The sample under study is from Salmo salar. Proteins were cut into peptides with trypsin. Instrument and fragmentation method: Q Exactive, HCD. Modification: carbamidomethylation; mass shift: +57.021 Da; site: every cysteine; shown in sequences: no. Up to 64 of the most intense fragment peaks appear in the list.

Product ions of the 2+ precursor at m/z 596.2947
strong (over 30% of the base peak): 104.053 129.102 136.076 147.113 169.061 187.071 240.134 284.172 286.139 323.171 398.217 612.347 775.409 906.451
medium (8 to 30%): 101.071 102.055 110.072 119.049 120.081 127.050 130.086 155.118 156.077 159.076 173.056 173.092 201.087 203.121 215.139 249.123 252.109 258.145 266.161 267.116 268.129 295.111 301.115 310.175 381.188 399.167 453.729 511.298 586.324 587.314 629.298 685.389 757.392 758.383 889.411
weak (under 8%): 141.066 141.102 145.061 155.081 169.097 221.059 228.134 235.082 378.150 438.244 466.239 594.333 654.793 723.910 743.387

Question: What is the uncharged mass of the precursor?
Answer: First m/z − 1.00728, then × 2: 1190.575 Da.

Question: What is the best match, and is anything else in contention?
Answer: EGVMYTINHK
How sure: 99%

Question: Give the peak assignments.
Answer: 102.055 = a1, 104.053 = imm(M), 110.072 = imm(H), 129.102 = y1-H2O, 130.086 = y1-NH3, 136.076 = imm(Y), 147.113 = y1, 159.076 = a2, 169.061 = b2-H2O, 187.071 = b2, 215.139 = internal-TI, 228.134 = internal-IN, 252.109 = internal-NH, 258.145 = a3, 266.161 = y2-H2O, 267.116 = internal-MY-CO, 268.129 = b3-H2O, 284.172 = y2, 286.139 = b3, 295.111 = internal-MY, 381.188 = y3-NH3, 398.217 = y3, 399.167 = b4-H2O, 453.729 = y7 2+, 466.239 = internal-TINH, 511.298 = y4, 594.333 = y5-H2O, 612.347 = y5, 757.392 = y6-H2O, 758.383 = y6-NH3, 775.409 = y6, 906.451 = y7

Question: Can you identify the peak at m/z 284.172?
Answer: That peak, m/z 284.172, is y2: the last 2 residues (HK), charge 1+.

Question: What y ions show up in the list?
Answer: y1, y2, y3, y4, y5, y6 and y7.